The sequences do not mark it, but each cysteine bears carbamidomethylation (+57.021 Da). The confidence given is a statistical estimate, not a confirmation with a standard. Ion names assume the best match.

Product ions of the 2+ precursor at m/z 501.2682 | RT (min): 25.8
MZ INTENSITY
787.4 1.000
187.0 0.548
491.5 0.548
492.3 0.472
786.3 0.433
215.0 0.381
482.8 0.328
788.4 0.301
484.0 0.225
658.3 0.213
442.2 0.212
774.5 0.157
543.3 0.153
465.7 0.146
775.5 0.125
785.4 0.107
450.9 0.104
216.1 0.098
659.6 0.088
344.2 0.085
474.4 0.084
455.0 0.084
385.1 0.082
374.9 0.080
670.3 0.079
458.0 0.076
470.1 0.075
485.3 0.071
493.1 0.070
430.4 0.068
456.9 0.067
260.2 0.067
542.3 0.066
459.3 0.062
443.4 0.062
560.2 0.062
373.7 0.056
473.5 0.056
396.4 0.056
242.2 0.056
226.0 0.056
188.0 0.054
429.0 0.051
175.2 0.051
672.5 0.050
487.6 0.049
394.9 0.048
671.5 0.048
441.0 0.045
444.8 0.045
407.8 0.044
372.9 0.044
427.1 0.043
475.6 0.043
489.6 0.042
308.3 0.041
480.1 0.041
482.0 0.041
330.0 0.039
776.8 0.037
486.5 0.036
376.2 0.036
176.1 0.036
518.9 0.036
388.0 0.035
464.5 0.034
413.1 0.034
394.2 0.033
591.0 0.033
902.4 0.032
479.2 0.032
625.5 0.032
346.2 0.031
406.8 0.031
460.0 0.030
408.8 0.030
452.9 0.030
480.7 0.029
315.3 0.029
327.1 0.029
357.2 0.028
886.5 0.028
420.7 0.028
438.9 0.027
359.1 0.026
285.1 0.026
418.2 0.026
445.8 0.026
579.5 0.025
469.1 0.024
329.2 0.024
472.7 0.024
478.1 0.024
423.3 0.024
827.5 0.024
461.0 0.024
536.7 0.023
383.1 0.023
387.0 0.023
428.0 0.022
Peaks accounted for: 175.2 y1 +R, 442.2 y4 +PAV, 543.3 y5 +T, 658.3 y6 +D, 787.4 y7 +E, 450.9 y8(2+) +L, 215.0 b2 +TL, 344.2 b3 +E, 459.3 b4 +D, 560.2 b5 +T, 542.3 b5-H2O, 187.0 a2, 492.3 p-H2O(2+), 443.4 y4+i, 788.4 y7+i
Candidates: {"TLEDTPAVR": "near certain"}
Mass error: +2.9 ppm
Matched intensity: 41%
Bond coverage: 6 of 8
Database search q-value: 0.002
Stretches of unproven order: P6-V8

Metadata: The protease used was trypsin. For these measurements the instrument was LTQ Orbitrap Elite. MS2 resolution: low (0.5 m/z tolerance).